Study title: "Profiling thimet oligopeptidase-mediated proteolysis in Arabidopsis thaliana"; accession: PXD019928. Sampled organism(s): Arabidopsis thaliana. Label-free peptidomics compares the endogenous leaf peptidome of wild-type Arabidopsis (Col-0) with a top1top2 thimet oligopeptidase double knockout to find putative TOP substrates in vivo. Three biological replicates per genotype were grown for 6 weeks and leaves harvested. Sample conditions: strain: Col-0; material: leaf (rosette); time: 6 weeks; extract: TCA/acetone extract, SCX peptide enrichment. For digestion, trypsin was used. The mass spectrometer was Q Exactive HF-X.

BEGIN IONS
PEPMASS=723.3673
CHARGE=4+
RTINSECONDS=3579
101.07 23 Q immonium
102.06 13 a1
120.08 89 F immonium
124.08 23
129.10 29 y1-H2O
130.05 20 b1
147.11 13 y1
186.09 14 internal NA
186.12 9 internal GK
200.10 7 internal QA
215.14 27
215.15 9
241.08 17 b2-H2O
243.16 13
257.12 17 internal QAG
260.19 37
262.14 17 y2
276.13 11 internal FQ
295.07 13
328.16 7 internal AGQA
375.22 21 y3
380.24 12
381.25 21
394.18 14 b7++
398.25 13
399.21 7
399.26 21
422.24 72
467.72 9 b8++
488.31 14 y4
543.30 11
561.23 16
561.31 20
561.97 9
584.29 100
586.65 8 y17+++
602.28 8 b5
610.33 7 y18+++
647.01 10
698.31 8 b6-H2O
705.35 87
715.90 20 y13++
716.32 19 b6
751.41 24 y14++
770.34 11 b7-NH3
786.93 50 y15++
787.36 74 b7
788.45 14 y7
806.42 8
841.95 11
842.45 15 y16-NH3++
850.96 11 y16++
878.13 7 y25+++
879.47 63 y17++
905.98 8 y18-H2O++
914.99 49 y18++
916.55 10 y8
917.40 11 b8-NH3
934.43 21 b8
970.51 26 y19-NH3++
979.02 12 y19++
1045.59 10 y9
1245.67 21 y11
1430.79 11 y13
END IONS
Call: [+42.0106]-SETNKNAFQAGQAAGKAEEKSNVLLDK (confidence 0.99)
Molecular formula: C122H200N36O45
Backbone bonds with an ion: 20 of 26
Order taken from the database: T3-K5, G15-K16, A17-E18, S21-V23